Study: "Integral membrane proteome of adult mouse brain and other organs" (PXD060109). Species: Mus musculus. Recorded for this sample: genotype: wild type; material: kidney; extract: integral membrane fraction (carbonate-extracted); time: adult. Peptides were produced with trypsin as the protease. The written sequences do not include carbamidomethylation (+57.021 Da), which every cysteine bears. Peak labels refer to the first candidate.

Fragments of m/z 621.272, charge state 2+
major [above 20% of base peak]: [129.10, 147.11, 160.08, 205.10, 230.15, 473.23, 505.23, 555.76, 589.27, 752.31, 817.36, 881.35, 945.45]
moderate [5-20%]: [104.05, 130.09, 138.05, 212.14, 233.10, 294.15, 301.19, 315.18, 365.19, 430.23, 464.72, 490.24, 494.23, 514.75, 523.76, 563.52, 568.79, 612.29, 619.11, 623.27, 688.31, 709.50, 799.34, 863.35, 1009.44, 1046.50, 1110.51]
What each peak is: Imm-M (104.05) | y1-H2O (129.10) | y1-NH3 (130.09) | y1 (147.11) | a2 (205.10) | y2-CH4SO (230.15) | b2 (233.10) | y2 (294.15) | y3-CH4SO (301.19) | y3 (365.19) | y4-CH4SO (430.23) | y8-CH4SO^2 (473.23) | b4 (490.24) | y4 (494.23) | y8^2 (505.23) | y9-CH4SO^2 (523.76) | y9^2 (555.76) | prec-CH4SO^2 (589.27) | y5 (623.27) | y6-CH4SO (688.31) | y6 (752.31) | y7-CH4SO (817.36) | y7-H2O (863.35) | y7 (881.35) | y8-CH4SO (945.45) | y8 (1009.44) | y9-CH4SO (1046.50) | y9 (1110.51)
Top hit: MTKEEEEAM[+15.9949]K
Estimated probability: 99%
Close rivals: none found
Mods: oxidation on M9; Matched intensity: 85%; Bonds covered: 9 of 9; Source protein: Sodium/glucose cotransporter 1 (Slc5a1, Q8C3K6); Protein positions: 621-630; Protein's organism: Mus musculus; Neutral mass: 1240.529 Da; Residues the ladder does not order: none